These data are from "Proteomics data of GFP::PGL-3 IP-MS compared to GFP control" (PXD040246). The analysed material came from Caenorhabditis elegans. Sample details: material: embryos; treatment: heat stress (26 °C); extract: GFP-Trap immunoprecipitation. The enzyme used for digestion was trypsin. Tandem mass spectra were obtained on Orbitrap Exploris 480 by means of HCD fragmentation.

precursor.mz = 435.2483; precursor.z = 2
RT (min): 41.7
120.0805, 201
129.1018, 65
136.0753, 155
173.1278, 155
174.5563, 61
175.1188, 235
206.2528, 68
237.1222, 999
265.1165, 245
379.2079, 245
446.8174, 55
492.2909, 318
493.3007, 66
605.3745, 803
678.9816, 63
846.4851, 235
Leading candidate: TYLIGFR
Posterior probability: 98%
Lower-ranked matches: n/a
Chemical formula: C42H64N10O10
Error: +1.6 ppm
Bond coverage: 4 of 6
Source protein: Nucleolar protein 6 (nol-6, Q95XY4)
Protein positions: 452-458
Order taken from the database: T1-Y2, G5-F6
Peak assignments:
120.0805, 201 Imm-F
129.1018, 65 ?
136.0753, 155 Imm-Y
173.1278, 155 ?
174.5563, 61 ?
175.1188, 235 y1
206.2528, 68 ?
237.1222, 999 a2
265.1165, 245 b2
379.2079, 245 y3
446.8174, 55 ?
492.2909, 318 y4
493.3007, 66 ?
605.3745, 803 y5
678.9816, 63 ?
846.4851, 235 ?